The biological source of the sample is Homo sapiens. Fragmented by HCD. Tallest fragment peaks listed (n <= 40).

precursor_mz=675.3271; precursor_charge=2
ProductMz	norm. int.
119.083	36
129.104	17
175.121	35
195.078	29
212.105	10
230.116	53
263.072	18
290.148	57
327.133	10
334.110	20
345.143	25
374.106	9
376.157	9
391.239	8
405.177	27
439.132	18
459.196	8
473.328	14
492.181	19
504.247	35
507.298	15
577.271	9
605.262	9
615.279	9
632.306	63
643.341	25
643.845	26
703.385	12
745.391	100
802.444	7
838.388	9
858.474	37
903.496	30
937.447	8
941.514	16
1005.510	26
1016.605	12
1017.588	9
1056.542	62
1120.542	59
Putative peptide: TQDM(ox)ILQVDDR
Estimated confidence: very high, 99%
PTMs: oxidation on M4; Calculated monoisotopic mass: 1348.6293 Da; Precursor mass error: +7.7 ppm; Matched intensity: 69%; From protein: Epidermal growth factor receptor kinase substrate 8 (EPS8, Q12929); Protein positions: 102-112; Organism: Homo sapiens; Observed mass: 1348.640 Da
Annotation:
y1+ 175.121
b2-H2O+ 212.105
b2+ 230.116
internal DM(ox) 263.072
y2+ 290.148
b3-H2O+ 327.133
b3+ 345.143
internal DM(ox)I 376.157
y3+ 405.177
b4+ 492.181
y4+ 504.247
a5+ 577.271
b5+ 605.262
y5-NH3+ 615.279
y5+ 632.306
y6+ 745.391
y7+ 858.474
y8-CH4SO+ 941.514
y8+ 1005.510
y9-CH4SO+ 1056.542
y9+ 1120.542